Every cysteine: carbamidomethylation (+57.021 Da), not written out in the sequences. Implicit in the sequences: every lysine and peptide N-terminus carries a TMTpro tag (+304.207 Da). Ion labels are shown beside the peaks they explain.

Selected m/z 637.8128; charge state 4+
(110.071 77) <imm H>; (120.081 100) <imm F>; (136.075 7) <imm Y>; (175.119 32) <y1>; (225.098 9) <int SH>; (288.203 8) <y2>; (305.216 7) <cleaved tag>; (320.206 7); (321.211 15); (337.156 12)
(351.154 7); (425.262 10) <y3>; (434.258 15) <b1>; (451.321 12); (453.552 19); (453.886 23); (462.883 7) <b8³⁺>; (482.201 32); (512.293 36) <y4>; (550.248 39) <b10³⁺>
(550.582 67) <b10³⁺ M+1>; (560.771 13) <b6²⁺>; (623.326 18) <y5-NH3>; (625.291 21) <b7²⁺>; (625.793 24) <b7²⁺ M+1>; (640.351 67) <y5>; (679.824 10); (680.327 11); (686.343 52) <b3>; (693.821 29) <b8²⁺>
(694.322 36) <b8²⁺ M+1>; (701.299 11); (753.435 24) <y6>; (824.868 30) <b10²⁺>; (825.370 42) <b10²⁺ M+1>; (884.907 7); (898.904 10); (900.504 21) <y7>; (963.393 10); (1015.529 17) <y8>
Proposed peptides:
1) EHDYRDEHFDFIQSHIR - 0.99
Modified residues: only the fixed ones; Chemical formula: C107[13C]7H163N31[15N]2O34; Monoisotopic mass: 2547.2216 Da; Mass error: +0.2 ppm; Matched intensity: 81%; From protein: Cytoplasmic dynein 1 light intermediate chain 1 (DYNC1LI1, Q9Y6G9); Position in protein: 256-272; Taxon: Homo sapiens; Neutral mass: 2547.222 Da

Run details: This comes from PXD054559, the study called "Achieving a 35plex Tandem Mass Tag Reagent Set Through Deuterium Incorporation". Sampled organism(s): Homo sapiens. Conditions of this sample: material: cells. The digestion used trypsin. Fragmentation | HCD.